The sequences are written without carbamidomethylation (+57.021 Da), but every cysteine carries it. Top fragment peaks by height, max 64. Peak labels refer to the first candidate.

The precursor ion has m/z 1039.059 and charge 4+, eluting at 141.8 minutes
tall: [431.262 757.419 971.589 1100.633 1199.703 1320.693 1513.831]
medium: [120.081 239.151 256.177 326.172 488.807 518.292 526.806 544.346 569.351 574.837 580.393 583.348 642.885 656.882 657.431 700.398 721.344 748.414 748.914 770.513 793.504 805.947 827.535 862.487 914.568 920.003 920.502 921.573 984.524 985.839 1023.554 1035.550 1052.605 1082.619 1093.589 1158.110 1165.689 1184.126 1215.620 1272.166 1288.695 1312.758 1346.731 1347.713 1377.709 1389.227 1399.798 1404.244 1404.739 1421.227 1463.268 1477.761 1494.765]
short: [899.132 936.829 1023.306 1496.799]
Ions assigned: 120.081 = b2-NH3 2+, 239.151 = b2-NH3, 256.177 = b2, 326.172 = int PLD, 431.262 = y4, 518.292 = b9-NH3 2+, 526.806 = b9 2+, 544.346 = y5, 574.837 = b10-NH3 2+, 580.393 = b5, 583.348 = b10 2+, 656.882 = b11 2+, 657.431 = y6, 700.398 = b12 2+, 748.414 = b13-H2O 2+, 748.914 = b13-NH3 2+, 757.419 = b13 2+, 770.513 = y7, 793.504 = b7, 805.947 = b14 2+, 827.535 = y8, 862.487 = b15 2+, 914.568 = y9, 920.003 = b16 2+, 920.502 = b16 2+ 13C, 921.573 = b8, 971.589 = y10, 984.524 = b17 2+, 1052.605 = b9, 1082.619 = y11-H2O, 1093.589 = y20 2+, 1100.633 = y11, 1158.110 = y21 2+, 1165.689 = b10, 1199.703 = y12, 1215.620 = y22 2+, 1272.166 = y23 2+, 1288.695 = y24-CH4SO 2+, 1312.758 = b11, 1320.693 = y24 2+, 1346.731 = y13, 1377.709 = y25 2+, 1389.227 = y26-CH4SO 2+, 1399.798 = b12, 1404.244 = b24 2+, 1404.739 = b24 2+ 13C, 1421.227 = y26 2+, 1477.761 = b25 2+, 1494.765 = y27 2+, 1496.799 = b13-NH3, 1513.831 = b13
Hits:
1. VRKPVNVQMLFSNPLDEPVRDCVLM(ox)VEGSGLLLGNLK	near certain, 99%
Modified residues: oxidation on M25; Molecular formula: C182H306N50O54S3; Explained intensity: 88%; Protein: Protein-glutamine gamma-glutamyltransferase E (TGM3, Q08188); Taxon: Homo sapiens; Neutral mass: 4152.207 Da

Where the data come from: Species sampled: Homo sapiens. Conditions of this sample: material: stimulated saliva; extract: LysC and trypsin digest; method: nano-LC C18 reversed phase, Q Exactive HF, top12 DDA HCD. The peptides result from digestion with trypsin. Which fragmentation method? HCD.